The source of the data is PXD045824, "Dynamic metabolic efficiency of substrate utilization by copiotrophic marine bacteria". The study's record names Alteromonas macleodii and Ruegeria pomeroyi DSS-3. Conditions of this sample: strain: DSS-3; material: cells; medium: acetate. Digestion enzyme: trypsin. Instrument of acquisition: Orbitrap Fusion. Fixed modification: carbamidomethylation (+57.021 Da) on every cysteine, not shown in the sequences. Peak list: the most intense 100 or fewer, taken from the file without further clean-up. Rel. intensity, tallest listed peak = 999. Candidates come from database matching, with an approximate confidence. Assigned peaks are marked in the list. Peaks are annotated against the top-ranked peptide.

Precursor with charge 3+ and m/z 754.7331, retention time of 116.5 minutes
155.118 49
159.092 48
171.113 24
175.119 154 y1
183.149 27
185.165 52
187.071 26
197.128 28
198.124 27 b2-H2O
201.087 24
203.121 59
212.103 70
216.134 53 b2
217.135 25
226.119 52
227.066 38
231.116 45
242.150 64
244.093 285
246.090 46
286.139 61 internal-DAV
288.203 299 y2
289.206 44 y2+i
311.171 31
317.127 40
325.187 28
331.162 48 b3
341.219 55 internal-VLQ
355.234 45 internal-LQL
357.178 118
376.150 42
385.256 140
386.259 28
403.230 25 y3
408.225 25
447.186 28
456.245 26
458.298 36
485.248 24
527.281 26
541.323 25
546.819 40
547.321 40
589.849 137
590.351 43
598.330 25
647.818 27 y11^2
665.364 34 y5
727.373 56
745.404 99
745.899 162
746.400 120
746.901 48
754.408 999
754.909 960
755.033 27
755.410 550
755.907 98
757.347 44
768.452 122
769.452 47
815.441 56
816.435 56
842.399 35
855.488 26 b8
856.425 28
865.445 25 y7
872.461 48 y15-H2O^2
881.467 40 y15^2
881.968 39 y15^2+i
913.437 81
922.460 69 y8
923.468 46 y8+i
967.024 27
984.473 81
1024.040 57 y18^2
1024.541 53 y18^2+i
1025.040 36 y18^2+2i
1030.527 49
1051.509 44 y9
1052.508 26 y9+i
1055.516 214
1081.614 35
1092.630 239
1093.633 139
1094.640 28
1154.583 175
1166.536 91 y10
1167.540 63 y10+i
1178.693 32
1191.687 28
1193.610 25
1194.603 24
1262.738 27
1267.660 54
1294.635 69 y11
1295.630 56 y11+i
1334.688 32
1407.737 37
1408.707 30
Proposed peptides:
  SKDAVLQLIKDEGAEYVDIR - 0.99
PTMs: none | Chemical formula: C99H164N26O34 | Mass error: -5.7 ppm | Order not fixed by the main ion series: S1-K2, A4-V5, L6-L8, A14-E15, Y16-V17